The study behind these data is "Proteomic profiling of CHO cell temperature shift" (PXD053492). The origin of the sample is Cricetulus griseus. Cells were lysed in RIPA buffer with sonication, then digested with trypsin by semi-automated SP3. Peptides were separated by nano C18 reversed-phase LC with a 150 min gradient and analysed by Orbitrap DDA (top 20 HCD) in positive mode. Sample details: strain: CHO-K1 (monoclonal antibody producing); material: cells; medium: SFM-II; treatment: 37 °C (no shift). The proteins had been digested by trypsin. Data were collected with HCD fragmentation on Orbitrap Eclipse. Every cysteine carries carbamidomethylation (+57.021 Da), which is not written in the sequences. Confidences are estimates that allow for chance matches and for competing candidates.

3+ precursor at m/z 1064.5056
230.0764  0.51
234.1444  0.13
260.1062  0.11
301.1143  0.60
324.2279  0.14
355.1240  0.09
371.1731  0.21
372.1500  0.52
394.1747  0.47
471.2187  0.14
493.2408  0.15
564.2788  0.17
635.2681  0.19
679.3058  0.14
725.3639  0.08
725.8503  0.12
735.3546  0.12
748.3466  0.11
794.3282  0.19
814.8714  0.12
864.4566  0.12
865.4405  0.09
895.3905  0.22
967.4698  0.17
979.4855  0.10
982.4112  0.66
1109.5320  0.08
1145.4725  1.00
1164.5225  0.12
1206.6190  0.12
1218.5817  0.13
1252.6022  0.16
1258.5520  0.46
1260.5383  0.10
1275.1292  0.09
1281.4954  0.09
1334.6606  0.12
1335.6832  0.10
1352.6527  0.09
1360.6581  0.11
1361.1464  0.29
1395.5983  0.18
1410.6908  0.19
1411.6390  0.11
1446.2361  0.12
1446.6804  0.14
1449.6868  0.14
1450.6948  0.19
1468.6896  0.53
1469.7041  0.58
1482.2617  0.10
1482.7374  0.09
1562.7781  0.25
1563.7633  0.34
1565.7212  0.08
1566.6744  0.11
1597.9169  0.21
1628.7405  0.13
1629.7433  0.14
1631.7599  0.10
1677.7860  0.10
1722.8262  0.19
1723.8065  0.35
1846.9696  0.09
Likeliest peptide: DNAAVDGISLHLQDICPLLYSTDDAVCSK picked at isotope +1 [low, 55%]; DNAAVDGISLHLQ[+0.9840]DICPLLYSTDDAVCSK [very low, 25%]; something else [very low, 20%]
Either deamidation, or the instrument picked a heavier isotope.
Ion assignments (best match):
230.0764 b_2
234.1444 y_2
260.1062 internal VC
301.1143 b_3
324.2279 internal PLL
355.1240 b_4-NH3
371.1731 internal ICP
372.1500 b_4
394.1747 y_3
471.2187 b_5
493.2408 y_4
564.2788 y_5
679.3058 y_6
725.3639 b_14++
725.8503 y_13-H2O++
794.3282 y_7
814.8714 y_14++
895.3905 y_8
982.4112 y_9
1109.5320 y_19-NH3++
1145.4725 y_10
1206.6190 b_12
1258.5520 y_11
1334.6606 b_13
1360.6581 y_24++
1449.6868 b_14
1450.6948 y_13-H2O
1468.6896 y_13
1469.7041 y_13 isotope
1562.7781 b_15
1628.7405 y_14
1629.7433 y_14 isotope
1722.8262 b_16
1723.8065 y_15-H2O